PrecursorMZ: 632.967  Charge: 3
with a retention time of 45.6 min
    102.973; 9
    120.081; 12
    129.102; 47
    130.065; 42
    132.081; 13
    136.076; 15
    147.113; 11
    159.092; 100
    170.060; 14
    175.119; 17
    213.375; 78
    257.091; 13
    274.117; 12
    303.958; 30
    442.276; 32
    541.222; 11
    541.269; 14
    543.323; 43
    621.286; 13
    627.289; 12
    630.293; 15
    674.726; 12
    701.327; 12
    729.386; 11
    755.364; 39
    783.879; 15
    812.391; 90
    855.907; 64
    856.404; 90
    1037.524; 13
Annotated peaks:
175.119,y1 +R
442.276,y4 +PGL
543.323,y5 +T
729.386,y7 +AD
755.364,y14²⁺
783.879,y15²⁺ +G
812.391,y16²⁺ +G
855.907,y17²⁺ +S
274.117,b2 +WS
627.289,precursor-NH3³⁺
159.092,Imm-W
856.404,y17²⁺ M+1
Putative peptide: WSGGPGPREEDADTPGLR
Est. probability: 0.90
Lower-ranked matches: none close
Monoisotopic mass: 1895.8762 Da
Explained intensity: 58%
Cleavages seen: 8 of 17
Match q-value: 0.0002
From protein: Rho guanine nucleotide exchange factor 17 (Arhgef17, Q80U35)
Species: Mus musculus
Neutral mass: 1895.879 Da
Residues the ladder does not order: P5-D11, A12-D13, P15-L17

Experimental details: The specimen is from Mus musculus. Enzyme used for proteolysis: trypsin. Measurements were performed with Q Exactive HF as the instrument.